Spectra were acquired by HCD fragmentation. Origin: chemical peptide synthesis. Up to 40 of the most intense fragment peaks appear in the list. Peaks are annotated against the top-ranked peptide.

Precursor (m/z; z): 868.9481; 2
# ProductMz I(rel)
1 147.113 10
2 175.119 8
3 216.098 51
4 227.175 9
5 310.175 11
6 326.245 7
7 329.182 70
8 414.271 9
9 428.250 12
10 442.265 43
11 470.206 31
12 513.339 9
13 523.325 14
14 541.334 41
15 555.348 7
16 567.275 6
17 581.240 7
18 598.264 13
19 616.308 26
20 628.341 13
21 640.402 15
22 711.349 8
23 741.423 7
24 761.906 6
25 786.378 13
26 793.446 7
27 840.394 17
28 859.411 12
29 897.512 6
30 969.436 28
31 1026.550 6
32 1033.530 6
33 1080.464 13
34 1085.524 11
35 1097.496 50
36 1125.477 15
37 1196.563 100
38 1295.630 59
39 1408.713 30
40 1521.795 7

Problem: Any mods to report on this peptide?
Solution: Reportable modification: yes; carbamidomethylation on C12.

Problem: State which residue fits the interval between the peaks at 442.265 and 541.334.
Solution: Gap: 99.069 | Match: valine (V) | Residue mass: 99.068

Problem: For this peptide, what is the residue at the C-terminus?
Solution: K, lysine.

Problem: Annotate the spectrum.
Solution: 147.113 = y1; 310.175 = y2; 470.206 = y3; 598.264 = y4; 711.349 = y5; 840.394 = y6; 969.436 = y7; 1097.496 = y8; 1196.563 = y9; 1295.630 = y10; 1408.713 = y11; 1521.795 = y12; 216.098 = b2; 329.182 = b3; 442.265 = b4; 541.334 = b5; 640.402 = b6; 897.512 = b8; 1026.550 = b9; 581.240 = y4-NH3; 1080.464 = y8-NH3; 523.325 = b5-H2O; 414.271 = a4; 513.339 = a5; 227.175 = int. LL; 326.245 = int. LLV

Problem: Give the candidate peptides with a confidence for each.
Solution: SQLLVVQEELQC[Carbamidomethyl]YK
Chance of being right: 0.99